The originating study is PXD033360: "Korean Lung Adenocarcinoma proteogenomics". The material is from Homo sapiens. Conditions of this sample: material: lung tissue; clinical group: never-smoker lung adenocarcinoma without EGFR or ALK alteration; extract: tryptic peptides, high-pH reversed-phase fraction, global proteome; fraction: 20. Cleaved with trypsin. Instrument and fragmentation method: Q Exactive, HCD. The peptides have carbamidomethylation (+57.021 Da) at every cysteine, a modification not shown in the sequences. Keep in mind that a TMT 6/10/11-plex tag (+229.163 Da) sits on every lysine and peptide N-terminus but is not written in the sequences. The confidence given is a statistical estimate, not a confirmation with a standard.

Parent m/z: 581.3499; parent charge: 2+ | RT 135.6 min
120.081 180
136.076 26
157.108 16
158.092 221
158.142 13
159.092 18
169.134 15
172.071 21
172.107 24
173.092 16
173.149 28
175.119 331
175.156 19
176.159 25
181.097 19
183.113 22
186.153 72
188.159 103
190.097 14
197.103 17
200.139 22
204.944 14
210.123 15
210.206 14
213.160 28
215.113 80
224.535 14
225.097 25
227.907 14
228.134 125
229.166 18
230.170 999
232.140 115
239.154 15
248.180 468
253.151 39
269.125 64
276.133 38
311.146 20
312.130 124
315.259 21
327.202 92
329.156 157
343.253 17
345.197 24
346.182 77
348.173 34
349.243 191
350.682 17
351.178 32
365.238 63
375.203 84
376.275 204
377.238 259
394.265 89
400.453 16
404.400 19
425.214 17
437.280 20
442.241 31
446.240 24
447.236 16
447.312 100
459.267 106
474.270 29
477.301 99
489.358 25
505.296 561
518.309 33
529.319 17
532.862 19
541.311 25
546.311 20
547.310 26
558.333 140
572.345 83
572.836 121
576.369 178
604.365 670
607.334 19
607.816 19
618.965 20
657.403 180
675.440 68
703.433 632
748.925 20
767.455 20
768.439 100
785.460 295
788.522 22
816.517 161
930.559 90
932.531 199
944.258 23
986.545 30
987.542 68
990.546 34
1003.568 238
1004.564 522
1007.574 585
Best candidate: FQVVINGR (99%)
PTMs: only the fixed ones; Formula: C50[13C]4H89N14[15N]O13; Mass error: -1.4 ppm; Explained intensity: 61%; Cleavages seen: 7 of 7; Source protein: Double-stranded RNA-specific adenosine deaminase (ADAR, P55265); Position in protein: 537-544; Order not fixed by the main ion series: none
Identified fragments: y1 at 175.119; y2 at 232.140; y3 at 346.182; y4 at 459.267; y5 at 558.333; y6 at 657.403; y7 at 785.460; b1 at 377.238; b2 at 505.296; b3 at 604.365; b4 at 703.433; b5 at 816.517; b6 at 930.559; y1-H2O at 157.108; y1-NH3 at 158.092; y2-NH3 at 215.113; y3-NH3 at 329.156; y4-NH3 at 442.241; y5-NH3 at 541.311; y7-NH3 at 768.439; a1 at 349.243; a2 at 477.301; a3 at 576.369; a4 at 675.440; a5 at 788.522; precursor-H2O^2 at 572.345; precursor-NH3^2 at 572.836; internal NG at 172.071; internal QV-CO at 200.139; internal VI at 213.160; internal QV at 228.134; internal QVV at 327.202; F immonium at 120.081; whole tag at 230.170